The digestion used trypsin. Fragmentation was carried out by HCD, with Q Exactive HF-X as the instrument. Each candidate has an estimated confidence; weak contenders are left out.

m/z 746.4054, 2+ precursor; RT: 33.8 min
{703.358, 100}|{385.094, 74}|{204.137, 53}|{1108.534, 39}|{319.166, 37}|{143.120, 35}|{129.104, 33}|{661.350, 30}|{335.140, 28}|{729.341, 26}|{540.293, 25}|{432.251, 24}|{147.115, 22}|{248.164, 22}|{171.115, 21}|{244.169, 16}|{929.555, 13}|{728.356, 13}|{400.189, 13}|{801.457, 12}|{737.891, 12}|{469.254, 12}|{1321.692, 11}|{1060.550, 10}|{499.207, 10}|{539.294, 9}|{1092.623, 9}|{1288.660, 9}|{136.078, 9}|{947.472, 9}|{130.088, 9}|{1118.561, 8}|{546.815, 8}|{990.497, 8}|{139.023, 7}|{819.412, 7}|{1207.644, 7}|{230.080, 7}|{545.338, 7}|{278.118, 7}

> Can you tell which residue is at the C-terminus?
Lysine, K.

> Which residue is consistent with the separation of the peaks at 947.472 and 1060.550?
The residue mass of leucine or isoleucine (L/I) is 113.084, which matches the gap of 113.078.

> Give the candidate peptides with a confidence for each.
1) AVNDYKQQIIDGK: confident

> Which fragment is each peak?
- y1, 147.12
- y2, 204.14
- y3, 319.17
- y4, 432.25
- y5, 545.34
- y7, 801.46
- y8, 929.56
- y9, 1092.62
- y9^2, 546.82
- y10, 1207.64
- y11, 1321.69
- y11^2, 661.35
- b2, 171.12
- b4, 400.19
- b7, 819.41
- b8, 947.47
- b9, 1060.55
- b11, 1288.66
- y1-H2O, 129.10
- y1-NH3, 130.09
- a2, 143.12
- precursor-NH3^2, 737.89
- internal ND, 230.08
- Imm-Y, 136.08